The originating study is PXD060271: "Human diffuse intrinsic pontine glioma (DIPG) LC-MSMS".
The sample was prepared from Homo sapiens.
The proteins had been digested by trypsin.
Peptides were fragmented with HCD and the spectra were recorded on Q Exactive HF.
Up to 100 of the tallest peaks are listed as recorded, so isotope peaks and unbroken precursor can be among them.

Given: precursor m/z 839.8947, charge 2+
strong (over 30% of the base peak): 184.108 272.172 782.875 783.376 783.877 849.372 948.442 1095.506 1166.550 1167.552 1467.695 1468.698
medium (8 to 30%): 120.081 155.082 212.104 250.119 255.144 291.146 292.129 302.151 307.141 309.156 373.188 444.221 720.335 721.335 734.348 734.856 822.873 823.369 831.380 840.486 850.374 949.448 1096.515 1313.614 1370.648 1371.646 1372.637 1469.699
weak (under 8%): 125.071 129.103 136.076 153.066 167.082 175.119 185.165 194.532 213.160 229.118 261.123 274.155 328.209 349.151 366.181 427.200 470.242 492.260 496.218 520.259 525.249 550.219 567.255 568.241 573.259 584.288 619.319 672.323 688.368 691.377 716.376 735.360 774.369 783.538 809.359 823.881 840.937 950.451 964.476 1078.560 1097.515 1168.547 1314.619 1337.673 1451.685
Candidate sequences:
* NPPGFAFVEFED(cam)PR (fairly high)
Calculated monoisotopic mass: 1677.7787 Da
Precursor mass error: -2.3 ppm
Explained intensity: 83%
Neutral mass: 1677.775 Da
What each peak is: 175.119 [y1]; 272.172 [y2]; 444.221 [y3]; 573.259 [y4]; 720.335 [y5]; 849.372 [y6]; 948.442 [y7]; 1095.506 [y8]; 1166.550 [y9]; 1313.614 [y10]; 1370.648 [y11]; 1467.695 [y12]; 734.348 [y12++]; 782.875 [y13++]; 212.104 [b2]; 309.156 [b3]; 366.181 [b4]; 584.288 [b6]; 255.144 [y2-NH3]; 427.200 [y3-NH3]; 774.369 [y13-NH3++]; 291.146 [b3-H2O]; 292.129 [b3-NH3]; 349.151 [b4-NH3]; 496.218 [b5-NH3]; 567.255 [b6-NH3]; 184.108 [a2]; 831.380 [parent-NH3++]; 155.082 [PG internal]; 229.118 [VE internal]; 302.151 [PGF internal]; 373.188 [PGFA internal]; 470.242 [PPGFA internal]; 520.259 [PGFAF internal]; 120.081 [imm F]; 721.335 [y5 13C]; 783.376 [y13++ 13C]; 783.877 [y13++ 13C2]; 850.374 [y6 13C]; 949.448 [y7 13C]; 950.451 [y7 13C2]; 1096.515 [y8 13C]; 1097.515 [y8 13C2]; 1167.552 [y9 13C]; 1168.547 [y9 13C2]; 1314.619 [y10 13C]; 1371.646 [y11 13C]; 1372.637 [y11 13C2]; 1468.698 [y12 13C]; 1469.699 [y12 13C2]